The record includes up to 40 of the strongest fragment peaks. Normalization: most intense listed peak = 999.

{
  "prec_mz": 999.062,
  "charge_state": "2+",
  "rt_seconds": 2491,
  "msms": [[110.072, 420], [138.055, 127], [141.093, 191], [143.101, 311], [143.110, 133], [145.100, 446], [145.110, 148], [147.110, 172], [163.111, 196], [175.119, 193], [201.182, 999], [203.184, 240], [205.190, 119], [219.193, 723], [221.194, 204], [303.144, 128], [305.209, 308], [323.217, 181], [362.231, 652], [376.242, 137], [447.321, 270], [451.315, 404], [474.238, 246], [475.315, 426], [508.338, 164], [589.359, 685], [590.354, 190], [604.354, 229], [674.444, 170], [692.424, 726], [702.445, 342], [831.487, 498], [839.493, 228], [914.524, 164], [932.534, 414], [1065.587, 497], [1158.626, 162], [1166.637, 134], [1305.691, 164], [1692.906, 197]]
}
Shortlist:
1. (itraq8)-GINIETPEFPSGK(itraq8) (0.99)
Modifications: an iTRAQ 8-plex tag on the N-terminus and an iTRAQ 8-plex tag on K13
Bonds covered: 10 of 12
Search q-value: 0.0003
Assignments:
ion	m/z
y1 +K(itraq8)	451.32
y2 +G	508.34
y4 +PS	692.42
y5 +F	839.49
y7 +PE	1065.59
y8 +T	1166.64
b1 +(itraq8)-G	362.23
b2 +I	475.32
b3 +N	589.36
b4 +I	702.45
b5 +E	831.49
b6 +T	932.53
b8 +PE	1158.63
b9 +F	1305.69
b6-H2O	914.52
a2	447.32
a4	674.44
intact tag	305.21

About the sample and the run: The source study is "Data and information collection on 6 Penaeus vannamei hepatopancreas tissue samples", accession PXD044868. Sample origin: Penaeus vannamei. Recorded for this sample: material: hepatopancreas; treatment: white spot syndrome virus infection; time: 12 h post infection. Digestion of the proteins employed trypsin. For these measurements the instrument was Q Exactive HF.